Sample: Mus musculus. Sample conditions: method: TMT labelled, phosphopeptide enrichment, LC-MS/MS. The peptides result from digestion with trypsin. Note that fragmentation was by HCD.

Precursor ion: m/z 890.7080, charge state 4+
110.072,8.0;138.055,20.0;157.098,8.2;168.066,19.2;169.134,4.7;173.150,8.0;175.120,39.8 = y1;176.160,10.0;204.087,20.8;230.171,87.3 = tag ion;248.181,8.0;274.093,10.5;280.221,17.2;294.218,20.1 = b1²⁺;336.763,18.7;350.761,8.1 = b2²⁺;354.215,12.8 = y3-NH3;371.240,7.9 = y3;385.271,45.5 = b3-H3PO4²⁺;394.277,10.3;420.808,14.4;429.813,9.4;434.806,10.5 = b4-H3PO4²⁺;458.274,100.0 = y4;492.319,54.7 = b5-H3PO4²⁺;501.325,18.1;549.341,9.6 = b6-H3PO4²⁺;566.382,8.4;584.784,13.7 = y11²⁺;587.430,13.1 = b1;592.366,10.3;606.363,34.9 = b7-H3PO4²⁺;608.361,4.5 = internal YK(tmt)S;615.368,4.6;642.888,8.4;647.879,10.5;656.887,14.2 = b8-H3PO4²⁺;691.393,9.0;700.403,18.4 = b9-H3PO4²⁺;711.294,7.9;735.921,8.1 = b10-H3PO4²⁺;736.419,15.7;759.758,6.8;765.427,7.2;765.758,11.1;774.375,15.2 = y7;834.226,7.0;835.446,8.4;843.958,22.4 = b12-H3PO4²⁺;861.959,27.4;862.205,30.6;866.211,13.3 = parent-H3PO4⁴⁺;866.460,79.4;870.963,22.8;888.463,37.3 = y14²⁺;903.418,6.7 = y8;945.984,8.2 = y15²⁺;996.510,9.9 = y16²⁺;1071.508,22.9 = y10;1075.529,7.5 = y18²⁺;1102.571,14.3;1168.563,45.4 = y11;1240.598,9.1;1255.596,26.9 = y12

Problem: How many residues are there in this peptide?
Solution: It contains 26 residues.

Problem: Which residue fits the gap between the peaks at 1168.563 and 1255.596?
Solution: Measured gap 87.033 versus residue mass 87.032: a match to serine (S).

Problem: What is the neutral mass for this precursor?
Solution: By the relation M = (m/z − 1.00728) × 4, M is 3558.803 Da.

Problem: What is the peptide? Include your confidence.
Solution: (tmt)-K(tmt)LS(ph)VDNNTSATDYK(tmt)SPPAENSDSPVR
P(correct): 99%

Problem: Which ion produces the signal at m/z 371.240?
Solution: The peak at m/z 371.240 belongs to y3, i.e. the last 3 residues (PVR), charge 1+.

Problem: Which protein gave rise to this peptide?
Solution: Supervillin (Svil, Q8K4L3), residues 855 to 880.